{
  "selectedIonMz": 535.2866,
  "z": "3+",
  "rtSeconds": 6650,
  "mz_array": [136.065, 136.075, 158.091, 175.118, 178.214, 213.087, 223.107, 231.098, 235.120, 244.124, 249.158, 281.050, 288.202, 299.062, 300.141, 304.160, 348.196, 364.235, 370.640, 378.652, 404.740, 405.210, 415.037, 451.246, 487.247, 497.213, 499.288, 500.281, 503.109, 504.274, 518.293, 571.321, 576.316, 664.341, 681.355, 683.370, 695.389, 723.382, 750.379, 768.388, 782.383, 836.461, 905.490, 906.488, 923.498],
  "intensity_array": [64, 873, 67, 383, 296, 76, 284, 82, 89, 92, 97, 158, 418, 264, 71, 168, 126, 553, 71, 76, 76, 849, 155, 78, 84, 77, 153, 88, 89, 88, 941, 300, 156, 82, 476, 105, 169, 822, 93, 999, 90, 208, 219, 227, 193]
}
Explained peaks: y6 at 768.388, y4 at 518.293, imm(Y) at 136.075, y3 at 405.210, b6 at 723.382, b3 at 364.235, y5 at 681.355, y1 at 175.118, b8-H2O isotope at 906.488, b8-H2O at 905.490, b7 at 836.461, b8 at 923.498, a6 at 695.389, y2 at 304.160, b5 at 576.316, y6-H2O at 750.379, int(HP) at 235.120, y4-H2O at 500.281, int(TE) at 231.098, int(HPDF) at 497.213, int(PD) at 213.087, y1-NH3 at 158.091
Peptide: LLHPDFISYLTER
Reliability: 0.99
Calculated mass: 1602.8406 Da; Explained intensity: 70%; Bond coverage: 9 of 12; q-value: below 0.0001; Protein: Alpha-N-acetylgalactosaminide alpha-2,6-sialyltransferase 2 (ST6GALNAC2, Q9UJ37); Organism: Homo sapiens; Neutral mass: 1602.838 Da; Order taken from the database: L1-H3, P4-D5

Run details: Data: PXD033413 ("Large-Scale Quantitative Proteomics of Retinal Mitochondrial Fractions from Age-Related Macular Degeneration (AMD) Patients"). In terms of species, the sample is from Homo sapiens. Sample conditions: material: retinal pigment epithelium, organelle-enriched fraction; clinical group: no AMD (Minnesota Grading System stage 1). Cleavage enzyme: trypsin. The peptides were measured on Orbitrap Fusion Lumos.